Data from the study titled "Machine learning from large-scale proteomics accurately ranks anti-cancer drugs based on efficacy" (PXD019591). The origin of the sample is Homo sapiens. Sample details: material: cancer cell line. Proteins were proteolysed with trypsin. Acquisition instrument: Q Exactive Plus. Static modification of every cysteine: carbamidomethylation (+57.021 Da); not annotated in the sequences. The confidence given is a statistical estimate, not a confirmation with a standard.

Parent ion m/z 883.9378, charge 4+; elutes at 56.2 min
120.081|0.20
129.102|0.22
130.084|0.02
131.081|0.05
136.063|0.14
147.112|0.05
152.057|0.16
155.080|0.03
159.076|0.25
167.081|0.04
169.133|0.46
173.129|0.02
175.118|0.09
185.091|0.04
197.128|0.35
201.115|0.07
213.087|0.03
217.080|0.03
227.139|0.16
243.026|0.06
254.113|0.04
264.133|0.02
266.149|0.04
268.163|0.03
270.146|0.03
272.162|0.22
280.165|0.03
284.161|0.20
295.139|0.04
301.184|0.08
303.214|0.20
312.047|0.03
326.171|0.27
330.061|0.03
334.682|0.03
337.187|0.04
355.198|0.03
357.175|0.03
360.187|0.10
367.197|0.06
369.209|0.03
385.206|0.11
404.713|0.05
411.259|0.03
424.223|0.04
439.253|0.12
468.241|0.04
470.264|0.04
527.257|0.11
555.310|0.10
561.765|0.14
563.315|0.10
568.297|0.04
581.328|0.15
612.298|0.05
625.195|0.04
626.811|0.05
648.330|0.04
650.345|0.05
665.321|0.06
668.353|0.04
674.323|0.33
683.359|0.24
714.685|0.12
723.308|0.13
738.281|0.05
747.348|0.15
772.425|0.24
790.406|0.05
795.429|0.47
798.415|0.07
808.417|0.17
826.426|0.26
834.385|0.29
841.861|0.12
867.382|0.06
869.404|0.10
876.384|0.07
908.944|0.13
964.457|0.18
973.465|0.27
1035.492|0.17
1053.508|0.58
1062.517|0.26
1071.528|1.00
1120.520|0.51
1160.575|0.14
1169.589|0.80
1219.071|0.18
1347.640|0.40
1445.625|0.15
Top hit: SALPVSPSISSAPVPVEIENLPQS[Phospho]PGTDQHDRK
Probability correct: 0.90
Formula: C149H243N42O55P
Error: -0.7 ppm
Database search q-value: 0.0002
Source protein: Band 4.1-like protein 5 (EPB41L5, Q9HCM4)
Position in protein: 413-445
Species: Homo sapiens
Stretches of unproven order: S1-A2, V5-S6, P7-V14, P15-L21, P22-S24, P25-D28, Q29-D31
Fragment ions: {"1071.528": "y19-H3PO4^2+", "1169.589": "y21-H3PO4^2+", "1053.508": "y9", "1120.520": "y19^2+", "169.133": "int PV-CO", "1347.640": "y12-H3PO4", "197.128": "int PV", "674.323": "y12-H3PO4^2+", "973.465": "y17-H3PO4^2+", "326.171": "int PVE", "159.076": "b2", "683.359": "y5", "272.162": "b3", "129.102": "y1-H2O", "303.214": "y2", "284.161": "int PVS", "1035.492": "y9-H2O", "1445.625": "y12", "581.328": "int PVSPSI", "747.348": "y19^3+", "561.765": "y10-H3PO4^2+", "908.944": "y16-H3PO4^2+", "723.308": "y12^2+", "439.253": "int PVEI", "527.257": "y9^2+", "385.206": "int SPSI", "555.310": "b6", "131.081": "a2", "147.112": "y1", "468.241": "int PVSPS", "266.149": "int PVS-H2O", "167.081": "int SP-H2O", "185.091": "int SP", "568.297": "int PVEIE", "357.175": "int IEN", "155.080": "int PG", "369.209": "b4", "268.163": "int APV", "355.198": "int SAPV", "217.080": "int TD", "130.084": "y1-NH3"}